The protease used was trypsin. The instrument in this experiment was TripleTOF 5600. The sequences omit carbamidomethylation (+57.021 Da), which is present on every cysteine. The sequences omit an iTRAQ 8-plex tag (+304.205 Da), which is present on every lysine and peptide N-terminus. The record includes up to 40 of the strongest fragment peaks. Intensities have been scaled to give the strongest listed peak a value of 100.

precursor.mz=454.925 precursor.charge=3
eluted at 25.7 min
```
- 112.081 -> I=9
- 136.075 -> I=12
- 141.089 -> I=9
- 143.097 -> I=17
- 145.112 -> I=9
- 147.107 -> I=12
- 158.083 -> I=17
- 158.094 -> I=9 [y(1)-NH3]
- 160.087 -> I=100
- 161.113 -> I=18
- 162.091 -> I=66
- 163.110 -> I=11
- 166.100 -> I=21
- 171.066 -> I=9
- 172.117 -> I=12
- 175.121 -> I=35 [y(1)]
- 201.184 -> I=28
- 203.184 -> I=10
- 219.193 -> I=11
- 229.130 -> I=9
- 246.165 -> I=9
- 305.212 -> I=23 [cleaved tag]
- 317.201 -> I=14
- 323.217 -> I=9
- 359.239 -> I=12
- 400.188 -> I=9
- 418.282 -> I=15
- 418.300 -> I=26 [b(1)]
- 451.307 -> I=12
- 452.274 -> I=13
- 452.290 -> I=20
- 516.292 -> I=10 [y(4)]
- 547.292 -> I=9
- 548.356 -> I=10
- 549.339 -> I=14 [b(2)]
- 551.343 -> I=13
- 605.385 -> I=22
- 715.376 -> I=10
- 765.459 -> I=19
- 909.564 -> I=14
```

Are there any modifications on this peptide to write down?
No, none to report.

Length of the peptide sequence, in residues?
9 residues.

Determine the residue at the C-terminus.
R = arginine.

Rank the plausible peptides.
LMVQAVNQR
Certainty: high, 90%
Lower-ranked matches: none in contention